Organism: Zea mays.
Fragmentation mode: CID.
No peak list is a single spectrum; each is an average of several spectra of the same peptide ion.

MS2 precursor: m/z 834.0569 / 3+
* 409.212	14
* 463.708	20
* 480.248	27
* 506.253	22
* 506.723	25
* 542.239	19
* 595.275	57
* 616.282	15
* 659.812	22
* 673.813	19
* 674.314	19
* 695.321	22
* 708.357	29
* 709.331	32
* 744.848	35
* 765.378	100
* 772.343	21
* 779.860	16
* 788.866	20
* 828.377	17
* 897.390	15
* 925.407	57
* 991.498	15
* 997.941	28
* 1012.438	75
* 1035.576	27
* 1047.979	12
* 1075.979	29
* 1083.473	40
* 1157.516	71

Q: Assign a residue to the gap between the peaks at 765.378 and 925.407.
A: The distance between the peaks is 160.029, which fits the residue mass of cysteine (C) with carbamidomethylation, 160.031.

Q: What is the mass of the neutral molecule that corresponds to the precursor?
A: In daltons, 2499.149, from (m/z − 1.00728) × 3.

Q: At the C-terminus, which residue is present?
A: Arginine, R.

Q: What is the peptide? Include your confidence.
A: SVYGVSFHPDGSLAASC[+57.0215]GLDAYAR, 99%

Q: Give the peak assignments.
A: 409.212 y3, 480.248 y4, 506.253 b5, 506.723 y9++, 542.239 y10++, 595.275 y5, 673.813 b13++, 674.314 b13++ iso1, 708.357 y6, 709.331 b14++, 744.848 b15++, 765.378 y7, 925.407 y8, 997.941 y19++, 1012.438 y9, 1075.979 y21++, 1083.473 y10, 1157.516 y22++

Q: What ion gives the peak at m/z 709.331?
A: m/z 709.331 is labelled b14++, which refers to the first 14 residues (SVYGVSFHPDGSLA), charge 2+.